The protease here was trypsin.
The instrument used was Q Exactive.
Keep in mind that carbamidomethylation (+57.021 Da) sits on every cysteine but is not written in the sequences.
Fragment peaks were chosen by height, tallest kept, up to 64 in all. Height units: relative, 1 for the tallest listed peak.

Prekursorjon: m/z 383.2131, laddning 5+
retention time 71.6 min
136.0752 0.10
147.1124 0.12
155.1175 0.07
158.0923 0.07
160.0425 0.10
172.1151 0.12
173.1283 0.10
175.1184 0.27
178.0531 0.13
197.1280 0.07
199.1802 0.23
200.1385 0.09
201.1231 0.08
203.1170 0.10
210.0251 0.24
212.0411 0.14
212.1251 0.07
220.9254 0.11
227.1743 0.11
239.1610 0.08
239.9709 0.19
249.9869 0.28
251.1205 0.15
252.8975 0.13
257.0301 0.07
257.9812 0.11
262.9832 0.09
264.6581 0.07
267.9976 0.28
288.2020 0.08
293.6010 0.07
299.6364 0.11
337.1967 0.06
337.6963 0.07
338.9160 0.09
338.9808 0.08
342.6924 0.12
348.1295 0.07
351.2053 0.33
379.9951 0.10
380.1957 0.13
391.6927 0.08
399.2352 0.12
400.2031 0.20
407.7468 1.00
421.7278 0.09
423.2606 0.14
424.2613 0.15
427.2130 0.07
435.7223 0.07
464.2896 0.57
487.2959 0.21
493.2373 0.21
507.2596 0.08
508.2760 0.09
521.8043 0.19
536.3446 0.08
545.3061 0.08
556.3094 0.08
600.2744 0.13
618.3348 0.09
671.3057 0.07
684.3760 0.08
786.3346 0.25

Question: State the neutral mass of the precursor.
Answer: Taking the proton mass 1.00728 off the m/z and then multiplying by 5 gives 1911.029 Da.

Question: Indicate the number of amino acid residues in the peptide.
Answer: The peptide has 16 residues.

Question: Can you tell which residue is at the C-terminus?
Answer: Arginine, i.e. R.

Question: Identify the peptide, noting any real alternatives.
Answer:
  AKAERENADIIREQIR: 99%

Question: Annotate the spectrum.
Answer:
* 175.1184 = y1
* 288.2020 = y2
* 545.3061 = y4
* 351.2053 = y5++
* 407.7468 = y6++
* 464.2896 = y7++
* 521.8043 = y8++
* 200.1385 = b2
* 400.2031 = b7++
* 435.7223 = b8++
* 493.2373 = b9++
* 684.3760 = b12++
* 158.0923 = y1-NH3
* 399.2352 = y3-NH3
* 342.6924 = y5-NH3++
* 391.6927 = b7-NH3++
* 427.2130 = b8-NH3++
* 199.1802 = internal-II-CO
* 227.1743 = internal-II

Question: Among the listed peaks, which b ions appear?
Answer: b2, b7, b8, b9 and b12.

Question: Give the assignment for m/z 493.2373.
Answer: m/z 493.2373 is assigned as b9++, that is, the first 9 residues (AKAERENAD), charge 2+.

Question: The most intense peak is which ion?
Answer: m/z 407.7468 is labelled y6++, which refers to the last 6 residues (IREQIR), charge 2+.

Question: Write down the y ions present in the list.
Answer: y1, y2, y4, y5, y6, y7 and y8.